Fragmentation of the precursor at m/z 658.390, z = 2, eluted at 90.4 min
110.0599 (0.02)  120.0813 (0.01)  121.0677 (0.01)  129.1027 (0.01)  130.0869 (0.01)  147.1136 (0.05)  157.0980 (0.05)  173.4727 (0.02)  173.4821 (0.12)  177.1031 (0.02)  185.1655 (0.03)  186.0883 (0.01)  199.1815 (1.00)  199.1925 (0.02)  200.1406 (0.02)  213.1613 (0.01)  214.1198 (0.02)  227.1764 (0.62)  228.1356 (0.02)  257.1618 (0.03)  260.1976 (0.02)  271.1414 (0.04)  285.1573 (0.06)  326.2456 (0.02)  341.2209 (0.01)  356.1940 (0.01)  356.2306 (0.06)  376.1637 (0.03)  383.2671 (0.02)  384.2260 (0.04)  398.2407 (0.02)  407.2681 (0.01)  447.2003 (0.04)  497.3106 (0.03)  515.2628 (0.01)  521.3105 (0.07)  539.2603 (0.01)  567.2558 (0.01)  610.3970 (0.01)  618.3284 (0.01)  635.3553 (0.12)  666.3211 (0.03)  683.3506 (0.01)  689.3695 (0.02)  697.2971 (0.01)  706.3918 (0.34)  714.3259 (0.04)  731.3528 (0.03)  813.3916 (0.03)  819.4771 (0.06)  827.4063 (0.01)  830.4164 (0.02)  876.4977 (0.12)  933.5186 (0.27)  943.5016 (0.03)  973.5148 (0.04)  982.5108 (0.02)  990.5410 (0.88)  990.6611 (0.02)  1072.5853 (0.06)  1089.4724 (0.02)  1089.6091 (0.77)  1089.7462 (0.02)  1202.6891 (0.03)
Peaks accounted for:
mz,ion
199.1815,a2
990.5410,y10
1089.6091,y11
227.1764,b2
706.3918,y6
933.5186,y9
635.3553,y5
876.4977,y8
521.3105,y4
819.4771,y7
1072.5853,y11-NH3
285.1573,internal GGGI
157.0980,internal VG
147.1136,y1
271.1414,internal VGGG
973.5148,y10-NH3
447.2003,internal ANNF
497.3106,b6
185.1655,internal IV-CO
1202.6891,y12
376.1637,internal NNF
214.1198,internal VGG
326.2456,b3
383.2671,b4
228.1356,internal GGI
260.1976,y2
689.3695,y6-NH3
407.2681,y3
356.1940,internal GIAN
213.1613,internal IV
130.0869,y1-NH3
129.1027,y1-H2O
120.0813,Imm-F
610.3970,b7
186.0883,internal AN
618.3284,y5-NH3
Top candidate: LIVGGGIANNFIK
Estimated confidence: confident, 99%
Other candidates: n/a
Modifications: none
Monoisotopic mass: 1314.7660 Da
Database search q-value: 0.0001
Protein: Phosphoglycerate kinase (pgk, P62412)
Location: 211-223
Measured neutral mass: 1314.765 Da
Residues the ladder does not order: none

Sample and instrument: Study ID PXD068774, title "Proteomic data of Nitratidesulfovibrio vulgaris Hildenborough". The sample derives from Nitratidesulfovibrio vulgaris str. Hildenborough. Experimental condition: strain: Hildenborough DSM 644; material: whole cell pellet; treatment: no sulfamethoxazole; dose: 0 µM; medium: hydrogen, acetate, sulfate; time: day 31, late stationary phase; extract: tryptic digest of crude extract. The proteins were cleaved with trypsin. For these measurements the instrument was Orbitrap Fusion and fragmentation was done by HCD.